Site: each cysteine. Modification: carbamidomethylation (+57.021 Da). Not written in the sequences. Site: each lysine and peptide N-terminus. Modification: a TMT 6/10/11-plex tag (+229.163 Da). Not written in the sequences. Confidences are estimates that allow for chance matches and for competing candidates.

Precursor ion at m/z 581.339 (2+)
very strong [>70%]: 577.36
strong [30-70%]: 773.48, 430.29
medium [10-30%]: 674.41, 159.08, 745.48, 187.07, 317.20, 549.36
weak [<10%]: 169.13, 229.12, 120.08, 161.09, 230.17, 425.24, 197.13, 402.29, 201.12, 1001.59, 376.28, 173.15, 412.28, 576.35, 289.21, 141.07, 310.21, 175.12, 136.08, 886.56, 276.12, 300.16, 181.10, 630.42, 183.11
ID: SLFPVIDAA
Reliability: 50%
Lower-ranked matches: SIFPVIDAA, probability 50%
I/L variants: identical fragment masses.
Ion assignments under the best match: 161.09 (y2), 276.12 (y3), 317.20 (b1), 430.29 (b2), 577.36 (b3), 674.41 (b4), 773.48 (b5), 886.56 (b6), 1001.59 (b7), 412.28 (b2-H2O), 289.21 (a1), 402.29 (a2), 549.36 (a3), 745.48 (a5), 159.08 (int DA-CO), 169.13 (int PV-CO), 187.07 (int DA), 197.13 (int PV), 201.12 (int ID-CO), 229.12 (int ID), 300.16 (int IDA), 310.21 (int PVI), 425.24 (int PVID), 120.08 (immonium F), 230.17 (intact tag)

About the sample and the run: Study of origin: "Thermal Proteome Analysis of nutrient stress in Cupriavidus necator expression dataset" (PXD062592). Material from Cupriavidus necator H16 was analysed. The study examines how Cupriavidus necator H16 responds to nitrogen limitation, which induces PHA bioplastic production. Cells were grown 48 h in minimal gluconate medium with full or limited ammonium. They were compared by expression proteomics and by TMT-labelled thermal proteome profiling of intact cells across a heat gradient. Proteolysis was carried out with trypsin. The instrument in this experiment was Q Exactive. Peaks come from MaxQuant's processed lists, in which most multiply charged fragments are given as 1+.